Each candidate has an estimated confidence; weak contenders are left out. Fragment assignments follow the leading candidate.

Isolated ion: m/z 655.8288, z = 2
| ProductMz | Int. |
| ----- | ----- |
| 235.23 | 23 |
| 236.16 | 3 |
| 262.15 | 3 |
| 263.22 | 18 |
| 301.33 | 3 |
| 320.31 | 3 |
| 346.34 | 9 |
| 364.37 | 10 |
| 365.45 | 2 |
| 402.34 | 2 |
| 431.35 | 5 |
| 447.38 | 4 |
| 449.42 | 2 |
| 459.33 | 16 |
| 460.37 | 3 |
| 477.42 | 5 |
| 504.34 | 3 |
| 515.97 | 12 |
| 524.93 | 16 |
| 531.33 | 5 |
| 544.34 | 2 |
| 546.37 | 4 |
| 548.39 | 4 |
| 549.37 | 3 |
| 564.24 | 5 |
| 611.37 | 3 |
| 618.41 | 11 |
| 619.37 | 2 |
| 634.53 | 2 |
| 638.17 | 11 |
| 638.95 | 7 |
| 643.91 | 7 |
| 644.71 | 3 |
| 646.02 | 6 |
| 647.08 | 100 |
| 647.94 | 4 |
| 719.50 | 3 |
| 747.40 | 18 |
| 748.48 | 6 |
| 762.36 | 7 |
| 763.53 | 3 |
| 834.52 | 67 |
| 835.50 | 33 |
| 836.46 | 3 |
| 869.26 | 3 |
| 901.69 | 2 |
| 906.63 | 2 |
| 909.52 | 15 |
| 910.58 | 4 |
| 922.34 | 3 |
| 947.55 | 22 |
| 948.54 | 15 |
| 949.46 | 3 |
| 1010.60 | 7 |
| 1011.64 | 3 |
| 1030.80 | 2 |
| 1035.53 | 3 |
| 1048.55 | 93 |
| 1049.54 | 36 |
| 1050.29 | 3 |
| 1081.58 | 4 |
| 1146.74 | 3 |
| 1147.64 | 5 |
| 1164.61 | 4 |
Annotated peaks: a2+ = 235.23, b2+ = 263.22, b3-H2O+ = 346.34, b3+ = 364.37, b3+ M+1 = 365.45, a4+ = 449.42, b4-H2O+ = 459.33, b4+ = 477.42, y4+ = 504.34, y9-H2O++ = 515.97, y9++ = 524.93, b5-H2O+ = 546.37, y5+ = 618.41, y5+ M+1 = 619.37, precursor-H2O++ = 647.08, y6+ = 747.40, y6+ M+1 = 748.48, y7+ = 834.52, y7+ M+1 = 835.50, y8+ = 947.55, y8+ M+1 = 948.54, b9+ = 1035.53, y9+ = 1048.55, y9+ M+1 = 1049.54, b10+ = 1164.61
Rank 1: YVTLSENDIEK
Certainty: firm, 99%
Other possibilities: none
PTMs: none | Elemental formula: C57H91N13O22 | Precursor error: +2.2 ppm | Share of listed intensity explained: 76% | Backbone bonds with an ion: 8 of 10 | Measured neutral mass: 1309.643 Da | Residues the ladder does not order: Y1-V2, D8-I9

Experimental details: The study covers Bathymodiolus thermophilus and Bathymodiolus azoricus. Experimental condition: material: gill tissue. enzyme=trypsin. Fragments were measured at unit resolution, so match them within 0.5 m/z.